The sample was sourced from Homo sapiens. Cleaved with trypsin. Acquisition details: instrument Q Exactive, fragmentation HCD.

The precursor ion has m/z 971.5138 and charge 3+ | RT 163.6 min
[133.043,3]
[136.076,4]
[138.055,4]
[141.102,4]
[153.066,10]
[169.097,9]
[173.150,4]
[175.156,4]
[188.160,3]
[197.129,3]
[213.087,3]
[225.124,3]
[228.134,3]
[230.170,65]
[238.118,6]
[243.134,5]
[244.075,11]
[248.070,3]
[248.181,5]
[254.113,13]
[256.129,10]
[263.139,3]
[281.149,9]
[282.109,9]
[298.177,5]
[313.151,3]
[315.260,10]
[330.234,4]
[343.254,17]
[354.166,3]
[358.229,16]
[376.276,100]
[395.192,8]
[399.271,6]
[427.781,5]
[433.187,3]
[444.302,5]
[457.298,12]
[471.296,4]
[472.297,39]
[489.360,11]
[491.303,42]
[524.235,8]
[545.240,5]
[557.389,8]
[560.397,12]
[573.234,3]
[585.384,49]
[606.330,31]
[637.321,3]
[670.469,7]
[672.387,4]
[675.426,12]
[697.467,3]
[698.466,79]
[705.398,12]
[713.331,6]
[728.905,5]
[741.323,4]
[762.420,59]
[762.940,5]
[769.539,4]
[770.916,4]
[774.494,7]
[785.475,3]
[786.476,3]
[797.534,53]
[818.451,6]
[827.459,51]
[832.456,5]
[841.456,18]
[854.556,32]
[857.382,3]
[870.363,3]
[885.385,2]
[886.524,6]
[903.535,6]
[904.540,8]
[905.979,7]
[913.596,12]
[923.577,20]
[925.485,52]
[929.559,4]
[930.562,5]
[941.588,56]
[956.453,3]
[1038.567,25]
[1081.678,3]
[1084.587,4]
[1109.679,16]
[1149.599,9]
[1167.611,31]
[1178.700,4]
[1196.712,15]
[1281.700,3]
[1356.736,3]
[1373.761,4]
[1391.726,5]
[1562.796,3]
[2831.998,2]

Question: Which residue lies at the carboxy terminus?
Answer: Lysine (K)

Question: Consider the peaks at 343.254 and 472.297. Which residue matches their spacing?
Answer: The peaks are 129.043 apart, matching glutamate (E) with residue mass 129.043.

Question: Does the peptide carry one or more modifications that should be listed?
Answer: Yes, report a TMT 6/10/11-plex tag on the N-terminus, carbamidomethylation on C11, oxidation on M12 and a TMT 6/10/11-plex tag on K22.

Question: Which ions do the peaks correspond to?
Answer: 133.043 imm. C(cam); 136.076 imm. Y; 141.102 internal PA-CO; 169.097 internal PA; 225.124 internal EL-H2O; 230.170 cleaved tag; 238.118 internal SPA-H2O; 243.134 internal EL; 248.070 internal SC[Carbamidomethyl]; 256.129 internal SPA; 313.151 internal GSPA; 315.260 a1; 343.254 b1; 376.276 y1; 444.302 a2; 472.297 b2; 491.303 y2; 557.389 a3; 585.384 b3; 606.330 y3; 670.469 a4; 698.466 b4; 705.398 y4; 762.420 y5; 769.539 a5; 797.534 b5; 854.556 b6; 913.596 a7; 923.577 b7-H2O; 925.485 y6; 941.588 b7; 1038.567 y7; 1081.678 a9; 1109.679 b9; 1149.599 y8-H2O; 1167.611 y8; 1178.700 b10-H2O; 1196.712 b10; 1356.736 b11; 1391.726 y10-H2O

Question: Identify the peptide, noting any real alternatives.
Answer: {"[TMT6plex]-LELLVGSPASC[Carbamidomethyl]M[Oxidation]ELELYGVDDK[TMT6plex]": 0.90}

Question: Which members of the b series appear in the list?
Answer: b1, b2, b3, b4, b5, b6, b7, b9, b10 and b11.

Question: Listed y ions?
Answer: y1, y2, y3, y4, y5, y6, y7 and y8.

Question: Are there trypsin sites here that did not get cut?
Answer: No.